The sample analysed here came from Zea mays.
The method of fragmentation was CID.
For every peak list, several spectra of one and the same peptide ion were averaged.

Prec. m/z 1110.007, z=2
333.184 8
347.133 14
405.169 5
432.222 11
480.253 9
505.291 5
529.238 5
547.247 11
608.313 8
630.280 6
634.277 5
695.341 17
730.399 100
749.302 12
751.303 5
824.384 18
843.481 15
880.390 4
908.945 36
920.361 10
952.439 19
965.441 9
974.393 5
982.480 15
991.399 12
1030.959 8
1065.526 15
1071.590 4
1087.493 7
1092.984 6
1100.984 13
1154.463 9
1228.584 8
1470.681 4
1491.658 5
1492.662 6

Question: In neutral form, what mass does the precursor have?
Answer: Evaluating 2 × (m/z − 1.00728) gives 2217.999 Da.

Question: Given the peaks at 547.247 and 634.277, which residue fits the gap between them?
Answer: Observed difference: 87.030. Matching residue: serine (S). Residue mass: 87.032.

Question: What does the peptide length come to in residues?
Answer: It contains 20 residues.

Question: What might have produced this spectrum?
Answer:
1. SAMGISSDGNAYLQESQFWK (99%)

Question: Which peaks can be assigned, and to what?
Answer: y2 at 333.184, y3 at 480.253, y4 at 608.313, y5 at 695.341, y6 at 824.384, y7 at 952.439, y8 at 1065.526, y9 at 1228.584, y12 at 1470.681, y15^2+ at 880.390, y17^2+ at 965.441, y18^2+ at 1030.959, b4 at 347.133, b6 at 547.247, b7 at 634.277, b8 at 749.302, b10 at 920.361, b11 at 991.399, b12 at 1154.463, b6-18 at 529.238, prec-18^2+ at 1100.984